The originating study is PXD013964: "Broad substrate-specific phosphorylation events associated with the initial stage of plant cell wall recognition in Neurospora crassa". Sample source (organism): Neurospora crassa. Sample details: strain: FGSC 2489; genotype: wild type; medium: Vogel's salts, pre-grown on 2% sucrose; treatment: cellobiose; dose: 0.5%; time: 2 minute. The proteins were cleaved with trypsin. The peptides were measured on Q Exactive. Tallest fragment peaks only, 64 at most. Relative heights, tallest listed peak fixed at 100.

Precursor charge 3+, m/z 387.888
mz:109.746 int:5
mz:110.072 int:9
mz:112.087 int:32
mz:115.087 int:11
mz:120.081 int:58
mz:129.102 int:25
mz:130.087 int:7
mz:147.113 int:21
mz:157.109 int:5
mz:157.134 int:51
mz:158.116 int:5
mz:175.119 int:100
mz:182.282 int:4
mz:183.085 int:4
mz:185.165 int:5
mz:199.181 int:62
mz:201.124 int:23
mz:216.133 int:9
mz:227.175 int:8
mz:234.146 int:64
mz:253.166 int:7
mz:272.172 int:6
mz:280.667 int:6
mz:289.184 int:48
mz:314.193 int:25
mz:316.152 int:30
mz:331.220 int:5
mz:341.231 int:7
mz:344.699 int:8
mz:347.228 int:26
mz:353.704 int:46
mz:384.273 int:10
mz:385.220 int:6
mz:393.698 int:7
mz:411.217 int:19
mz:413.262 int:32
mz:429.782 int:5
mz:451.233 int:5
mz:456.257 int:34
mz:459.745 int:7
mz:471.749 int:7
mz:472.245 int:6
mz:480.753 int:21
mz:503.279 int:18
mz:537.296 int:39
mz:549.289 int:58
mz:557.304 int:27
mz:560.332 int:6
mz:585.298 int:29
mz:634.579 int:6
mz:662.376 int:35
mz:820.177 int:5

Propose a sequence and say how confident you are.
ALRDEFVRR (prob. 99%)

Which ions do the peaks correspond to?
175.119,y1
331.220,y2
289.184,y4^2
353.704,y5^2
411.217,y6^2
341.231,b3
456.257,b4
585.298,b5
157.109,y1-18
314.193,y2-17
413.262,y3-17
560.332,y4-17
280.667,y4-17^2
344.699,y5-18^2
480.753,y7-17^2
537.296,y8-17^2
157.134,a2
557.304,a5
385.220,internal LRD
112.087,imm. R-17
120.081,imm. F

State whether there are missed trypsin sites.
It contains 2, located after R3 and R8.

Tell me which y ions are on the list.
y1, y2, y4, y5 and y6.

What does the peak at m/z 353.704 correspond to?
m/z: 353.704 | Ion: y5^2 | Description: the last 5 residues (EFVRR), charge 2+

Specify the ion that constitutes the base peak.
The peak at m/z 175.119 is the ion y1, which here means the last residue (R), charge 1+.